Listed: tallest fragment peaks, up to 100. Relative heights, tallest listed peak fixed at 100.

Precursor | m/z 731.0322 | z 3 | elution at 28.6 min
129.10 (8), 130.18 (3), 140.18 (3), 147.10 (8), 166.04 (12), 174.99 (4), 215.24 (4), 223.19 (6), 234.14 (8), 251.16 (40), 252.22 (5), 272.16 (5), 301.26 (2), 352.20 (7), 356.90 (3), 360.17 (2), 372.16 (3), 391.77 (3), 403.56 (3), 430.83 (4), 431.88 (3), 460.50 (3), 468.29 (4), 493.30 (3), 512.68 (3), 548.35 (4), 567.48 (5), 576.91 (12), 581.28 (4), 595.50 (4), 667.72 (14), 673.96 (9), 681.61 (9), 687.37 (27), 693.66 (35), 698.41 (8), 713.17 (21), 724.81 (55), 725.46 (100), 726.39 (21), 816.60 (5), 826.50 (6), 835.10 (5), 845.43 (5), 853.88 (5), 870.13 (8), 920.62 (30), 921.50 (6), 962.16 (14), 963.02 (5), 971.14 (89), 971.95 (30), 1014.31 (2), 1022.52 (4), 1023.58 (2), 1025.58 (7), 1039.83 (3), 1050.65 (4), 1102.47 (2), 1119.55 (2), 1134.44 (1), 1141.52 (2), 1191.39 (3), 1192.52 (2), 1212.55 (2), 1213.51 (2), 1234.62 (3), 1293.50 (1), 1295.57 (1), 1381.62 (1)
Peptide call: IHTTSDGVSSVSERELASSTK
Confidence: probable, 90%
Precursor error: -0.8 ppm; Explained intensity: 53%; Organism: Mus musculus; Stretches of unproven order: D6-G7, V8-T20
Explained peaks:
mz,ion
129.10,y1-H2O
147.10,y1
223.19,a2
251.16,b2
352.20,b3
356.90,b7^2
687.37,y20-H2O^3
693.66,y20^3
725.46,prec-H2O^3
826.50,y16^2
870.13,y17^2
920.62,y18^2
962.16,y19-H2O^2
971.14,y19^2
1039.83,y20^2

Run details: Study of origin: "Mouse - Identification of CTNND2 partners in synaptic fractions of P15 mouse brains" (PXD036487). Biological source: Mus musculus. Experimental condition: strain: Swiss; material: brain synaptic membrane fraction; time: postnatal day 15. Proteolytic enzyme: trypsin. MS/MS on Orbitrap Fusion, fragmentation by HCD. Expect fragment mass errors of up to 0.5 m/z.